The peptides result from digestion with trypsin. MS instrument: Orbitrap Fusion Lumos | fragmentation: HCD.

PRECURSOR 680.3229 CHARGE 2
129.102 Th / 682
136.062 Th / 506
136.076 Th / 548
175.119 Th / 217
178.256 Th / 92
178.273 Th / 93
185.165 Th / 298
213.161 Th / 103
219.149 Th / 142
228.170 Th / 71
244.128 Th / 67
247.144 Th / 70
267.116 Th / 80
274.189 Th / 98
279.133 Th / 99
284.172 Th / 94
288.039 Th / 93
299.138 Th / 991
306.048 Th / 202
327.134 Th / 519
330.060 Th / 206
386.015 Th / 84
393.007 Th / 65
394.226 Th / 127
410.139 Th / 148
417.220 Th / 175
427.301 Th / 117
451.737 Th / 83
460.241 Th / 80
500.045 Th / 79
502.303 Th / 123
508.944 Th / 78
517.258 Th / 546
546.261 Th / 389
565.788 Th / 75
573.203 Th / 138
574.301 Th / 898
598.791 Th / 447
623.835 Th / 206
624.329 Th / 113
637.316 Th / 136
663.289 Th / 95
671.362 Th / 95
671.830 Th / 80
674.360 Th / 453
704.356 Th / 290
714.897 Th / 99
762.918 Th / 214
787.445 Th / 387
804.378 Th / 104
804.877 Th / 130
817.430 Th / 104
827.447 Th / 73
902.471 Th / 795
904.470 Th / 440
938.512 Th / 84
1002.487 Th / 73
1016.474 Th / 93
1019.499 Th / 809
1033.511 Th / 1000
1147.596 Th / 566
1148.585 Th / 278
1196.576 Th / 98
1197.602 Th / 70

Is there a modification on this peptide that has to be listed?
Nope.

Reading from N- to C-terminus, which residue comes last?
Arginine (R)

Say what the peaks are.
136.076: Y immonium, 175.119: y1, 299.138: a2, 327.134: b2, 394.226: y6^2, 410.139: int. YMD, 417.220: y3, 451.737: y7^2, 517.258: y8^2, 546.261: y4, 573.203: b4, 598.791: y9^2, 674.360: y5, 787.445: y6, 902.471: y7, 1016.474: y8-17, 1033.511: y8, 1196.576: y9

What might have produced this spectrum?
YYMDLKENQR
Conf.: almost certain

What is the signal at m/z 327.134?
For m/z 327.134, the assignment is b2: the first 2 residues (YY), charge 1+.